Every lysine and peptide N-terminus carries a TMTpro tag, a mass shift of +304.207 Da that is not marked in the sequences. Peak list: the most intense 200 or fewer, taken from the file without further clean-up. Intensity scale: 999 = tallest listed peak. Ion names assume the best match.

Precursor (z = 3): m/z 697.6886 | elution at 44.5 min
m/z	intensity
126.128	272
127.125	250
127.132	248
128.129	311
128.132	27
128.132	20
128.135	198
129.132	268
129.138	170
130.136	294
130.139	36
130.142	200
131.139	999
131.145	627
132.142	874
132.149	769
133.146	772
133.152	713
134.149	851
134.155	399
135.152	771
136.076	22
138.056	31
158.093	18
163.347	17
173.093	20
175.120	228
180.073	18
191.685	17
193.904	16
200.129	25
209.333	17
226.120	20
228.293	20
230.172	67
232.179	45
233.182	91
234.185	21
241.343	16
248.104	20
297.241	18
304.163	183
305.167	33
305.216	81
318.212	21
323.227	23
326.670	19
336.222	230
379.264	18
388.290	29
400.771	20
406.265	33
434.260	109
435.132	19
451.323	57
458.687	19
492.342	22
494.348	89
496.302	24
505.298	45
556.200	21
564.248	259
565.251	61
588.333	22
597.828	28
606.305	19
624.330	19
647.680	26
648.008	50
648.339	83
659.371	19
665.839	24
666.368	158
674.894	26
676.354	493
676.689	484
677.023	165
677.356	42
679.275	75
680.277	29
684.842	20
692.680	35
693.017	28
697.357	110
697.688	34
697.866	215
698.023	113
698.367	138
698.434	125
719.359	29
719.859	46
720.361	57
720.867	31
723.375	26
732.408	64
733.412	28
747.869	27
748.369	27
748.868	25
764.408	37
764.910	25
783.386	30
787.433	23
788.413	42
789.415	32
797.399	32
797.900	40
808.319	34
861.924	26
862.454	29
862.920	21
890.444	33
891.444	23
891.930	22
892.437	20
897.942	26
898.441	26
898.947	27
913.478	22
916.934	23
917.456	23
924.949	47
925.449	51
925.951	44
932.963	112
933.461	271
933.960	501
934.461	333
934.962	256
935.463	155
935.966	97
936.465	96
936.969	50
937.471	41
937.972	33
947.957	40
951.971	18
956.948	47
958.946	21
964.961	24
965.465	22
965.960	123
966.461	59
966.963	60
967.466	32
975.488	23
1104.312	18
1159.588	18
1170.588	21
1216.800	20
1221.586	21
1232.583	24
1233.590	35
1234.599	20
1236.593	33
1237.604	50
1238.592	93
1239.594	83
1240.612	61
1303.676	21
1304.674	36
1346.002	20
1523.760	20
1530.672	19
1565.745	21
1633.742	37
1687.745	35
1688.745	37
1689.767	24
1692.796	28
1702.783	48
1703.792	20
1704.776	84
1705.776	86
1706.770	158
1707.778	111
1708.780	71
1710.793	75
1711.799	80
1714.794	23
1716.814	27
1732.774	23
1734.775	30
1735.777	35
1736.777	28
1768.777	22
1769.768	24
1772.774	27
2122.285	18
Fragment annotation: 126.128 reporter ion, 127.125 reporter ion, 127.132 reporter ion, 128.129 reporter ion, 128.132 reporter ion, 128.132 reporter ion, 128.135 reporter ion, 129.132 reporter ion, 129.138 reporter ion, 130.136 reporter ion, 130.139 reporter ion, 130.142 reporter ion, 131.139 reporter ion, 131.145 reporter ion, 132.142 reporter ion, 132.149 reporter ion, 133.146 reporter ion, 133.152 reporter ion, 134.149 reporter ion, 134.155 reporter ion, 135.152 reporter ion, 158.093 y1-NH3, 175.120 y1, 304.163 y2, 305.167 y2+i, 305.216 intact tag, 406.265 a1, 434.260 b1, 505.298 b2, 564.248 y4, 565.251 y4+i, 588.333 b3-CH4SO, 624.330 a3, 659.371 b4-CH4SO, 676.354 precursor-CH4SO^3, 676.689 precursor-CH4SO^3+i, 677.023 precursor-CH4SO^3+2i, 677.356 precursor-CH4SO^3+3i, 679.275 y5, 680.277 y5+i, 684.842 y8^2, 697.688 precursor^3, 720.361 y9^2, 720.867 y9^2+i, 723.375 b4, 764.408 b8^2, 764.910 b8^2+i, 787.433 b5-CH4SO, 808.319 y6, 1240.612 y7
First choice: EAM[Oxidation]AQKEDMEER
Confidence in the match: 0.99
Mods: oxidation on M3
Theoretical neutral mass: 2090.0269 Da
Mass error: +8.1 ppm
Intensity explained: 62%
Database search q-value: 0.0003
Stretches of unproven order: M9-E10

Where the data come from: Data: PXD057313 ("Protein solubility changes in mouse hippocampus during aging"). The sample derives from Mus musculus. Recorded for this sample: run type: fraction series; material: hippocampus; fraction: 27. Digest: trypsin. MS/MS on Orbitrap Exploris 480, fragmentation by HCD.